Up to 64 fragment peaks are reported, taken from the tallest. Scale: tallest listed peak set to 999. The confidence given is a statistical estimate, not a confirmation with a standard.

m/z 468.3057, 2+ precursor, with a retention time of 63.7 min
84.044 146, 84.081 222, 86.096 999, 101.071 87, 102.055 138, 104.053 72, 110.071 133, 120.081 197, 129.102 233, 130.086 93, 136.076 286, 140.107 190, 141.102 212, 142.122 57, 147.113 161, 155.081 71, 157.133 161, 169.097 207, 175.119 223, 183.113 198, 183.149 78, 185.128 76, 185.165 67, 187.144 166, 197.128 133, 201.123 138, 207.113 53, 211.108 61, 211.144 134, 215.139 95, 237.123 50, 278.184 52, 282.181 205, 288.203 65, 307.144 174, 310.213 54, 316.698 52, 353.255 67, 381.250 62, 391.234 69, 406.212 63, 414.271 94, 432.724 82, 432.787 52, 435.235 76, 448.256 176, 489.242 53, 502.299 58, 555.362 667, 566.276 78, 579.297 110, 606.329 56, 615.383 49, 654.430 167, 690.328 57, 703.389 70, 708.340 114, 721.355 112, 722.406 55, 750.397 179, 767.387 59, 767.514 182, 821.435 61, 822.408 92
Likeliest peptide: APLVPK[+56.0262]VR
Confidence: very likely, 90%
PTMs: propionylation on K6; Matched intensity: 36%; Cleavages seen: 5 of 7; Protein: Large ribosomal subunit protein uL16m (MRPL16, Q9NX20); Species: Homo sapiens; Precursor neutral mass: 934.597 Da; Residues whose order the peaks leave open: P5-V7
Fragment assignments: 86.096 [imm L/I], 141.102 [a2], 169.097 [b2], 175.119 [y1], 278.184 [y4²⁺], 282.181 [b3], 310.213 [int(PLV)], 353.255 [a4], 381.250 [b4], 432.787 [y7²⁺], 555.362 [y4], 654.430 [y5], 767.514 [y6]

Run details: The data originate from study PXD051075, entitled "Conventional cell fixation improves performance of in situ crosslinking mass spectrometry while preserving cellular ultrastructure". Organisms in this study: Escherichia coli and Homo sapiens. The sample: strain: A549; material: cells; treatment: 4% formaldehyde fixation; dose: 1 mM labeling reagent; time: 30 min labeling; medium: Ham's F-12K with 10% FBS. Protein digestion was performed with trypsin. How were the spectra acquired? On Orbitrap Eclipse, using HCD.